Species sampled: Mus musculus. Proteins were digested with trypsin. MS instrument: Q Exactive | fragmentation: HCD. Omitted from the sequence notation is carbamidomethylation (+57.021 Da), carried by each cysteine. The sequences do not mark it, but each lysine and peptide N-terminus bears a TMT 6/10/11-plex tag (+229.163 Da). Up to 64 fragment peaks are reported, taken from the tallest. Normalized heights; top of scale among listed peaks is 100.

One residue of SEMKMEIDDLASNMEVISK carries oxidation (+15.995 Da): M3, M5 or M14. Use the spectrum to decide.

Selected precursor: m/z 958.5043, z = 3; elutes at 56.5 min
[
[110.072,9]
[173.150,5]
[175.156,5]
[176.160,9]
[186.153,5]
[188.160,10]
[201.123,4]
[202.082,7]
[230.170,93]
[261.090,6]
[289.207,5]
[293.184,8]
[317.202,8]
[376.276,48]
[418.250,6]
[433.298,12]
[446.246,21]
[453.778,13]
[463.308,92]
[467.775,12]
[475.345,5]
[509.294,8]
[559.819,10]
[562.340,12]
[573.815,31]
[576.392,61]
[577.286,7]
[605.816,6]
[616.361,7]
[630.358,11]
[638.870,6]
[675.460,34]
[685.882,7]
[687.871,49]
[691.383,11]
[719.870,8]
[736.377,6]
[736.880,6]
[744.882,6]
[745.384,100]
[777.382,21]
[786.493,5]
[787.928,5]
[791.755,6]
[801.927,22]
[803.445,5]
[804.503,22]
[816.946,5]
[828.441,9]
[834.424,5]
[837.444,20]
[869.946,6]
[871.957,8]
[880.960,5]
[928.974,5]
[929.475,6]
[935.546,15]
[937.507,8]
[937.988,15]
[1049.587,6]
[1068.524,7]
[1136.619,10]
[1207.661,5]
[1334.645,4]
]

Position of the modification: M5. Written out: SEMKM(ox)EIDDLASNMEVISK. M5 accounts for b4++ at 467.775 and b3 at 577.286, which M3 cannot do. b9++ at 777.382, y6 at 935.546 and y8 at 1136.619 will fit M5 but will not fit M14.

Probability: 99%
Explained peaks: 376.276 (y1); 463.308 (y2); 576.392 (y3); 675.460 (y4); 804.503 (y5); 935.546 (y6); 1049.587 (y7); 1136.619 (y8); 1207.661 (y9); 317.202 (b1); 446.246 (b2); 577.286 (b3); 467.775 (b4++); 605.816 (b6++); 719.870 (b8++); 777.382 (b9++); 786.493 (y5-H2O); 289.207 (a1); 418.250 (a2); 201.123 (int IS); 202.082 (int SN); 261.090 (int EM); 230.170 (intact tag)